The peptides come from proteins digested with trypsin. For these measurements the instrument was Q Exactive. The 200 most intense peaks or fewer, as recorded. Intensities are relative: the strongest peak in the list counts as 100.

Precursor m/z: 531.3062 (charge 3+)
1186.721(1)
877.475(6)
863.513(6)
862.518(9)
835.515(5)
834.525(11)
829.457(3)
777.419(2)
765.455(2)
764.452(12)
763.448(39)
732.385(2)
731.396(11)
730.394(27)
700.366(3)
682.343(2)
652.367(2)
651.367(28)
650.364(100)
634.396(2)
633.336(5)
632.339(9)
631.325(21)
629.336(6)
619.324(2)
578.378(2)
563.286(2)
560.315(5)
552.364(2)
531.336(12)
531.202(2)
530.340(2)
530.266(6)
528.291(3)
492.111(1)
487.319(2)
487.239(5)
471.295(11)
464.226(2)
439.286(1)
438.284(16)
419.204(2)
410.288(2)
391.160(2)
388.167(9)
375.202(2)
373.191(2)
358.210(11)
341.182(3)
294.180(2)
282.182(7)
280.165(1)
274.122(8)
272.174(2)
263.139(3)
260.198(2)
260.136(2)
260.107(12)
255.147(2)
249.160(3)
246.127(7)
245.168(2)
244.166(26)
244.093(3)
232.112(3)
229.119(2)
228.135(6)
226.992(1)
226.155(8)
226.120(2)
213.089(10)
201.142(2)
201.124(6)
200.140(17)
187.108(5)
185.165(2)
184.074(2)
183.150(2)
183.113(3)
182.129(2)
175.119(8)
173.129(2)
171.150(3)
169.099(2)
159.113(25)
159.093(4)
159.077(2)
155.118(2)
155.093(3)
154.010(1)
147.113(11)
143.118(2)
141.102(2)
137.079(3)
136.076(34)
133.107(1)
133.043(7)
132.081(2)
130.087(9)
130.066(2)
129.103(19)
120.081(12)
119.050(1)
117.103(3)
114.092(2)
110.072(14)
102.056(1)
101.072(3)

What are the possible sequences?
RPLAPDLVVC(+57.02)LNPK - 99%

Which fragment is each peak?
| m/z | ion |
|---|---|
| 129.103 | y1-H2O |
| 130.087 | y1-NH3 |
| 133.043 | Imm-C(cam) |
| 141.102 | internal AP-CO |
| 147.113 | y1 |
| 169.099 | internal AP |
| 175.119 | b3-H2O++ |
| 200.140 | internal LN-CO |
| 201.124 | internal DL-CO |
| 201.142 | internal LN-CO iso1 |
| 213.089 | internal PD |
| 226.155 | y2-H2O |
| 228.135 | internal LN |
| 229.119 | internal DL |
| 232.112 | internal VC(+57.02)-CO |
| 244.166 | y2 |
| 245.168 | y2 iso1 |
| 246.127 | internal C(+57.02)L-CO |
| 260.107 | internal VC(+57.02) |
| 274.122 | internal C(+57.02)L |
| 282.182 | internal PLA |
| 341.182 | y3-NH3 |
| 358.210 | y3 |
| 373.191 | internal VC(+57.02)L |
| 388.167 | internal C(+57.02)LN |
| 410.288 | a4 |
| 438.284 | b4 |
| 439.286 | b4 iso1 |
| 471.295 | y4 |
| 631.325 | y5 |
| 650.364 | b6 |
| 651.367 | b6 iso1 |
| 652.367 | b6 iso2 |
| 730.394 | y6 |
| 731.396 | y6 iso1 |
| 763.448 | b7 |
| 764.452 | b7 iso1 |
| 765.455 | b7 iso2 |
| 829.457 | y7 |
| 834.525 | a8 |
| 862.518 | b8 |

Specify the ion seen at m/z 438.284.
Peak at m/z 438.284, assigned b4: the first 4 residues (RPLA), charge 1+.

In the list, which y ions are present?
y1, y2, y3, y4, y5, y6 and y7.

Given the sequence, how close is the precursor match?
The calculated value is m/z 531.3045, and the resulting error is +3.3 ppm.

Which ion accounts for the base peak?
For m/z 650.364, the assignment is b6: the first 6 residues (RPLAPD), charge 1+.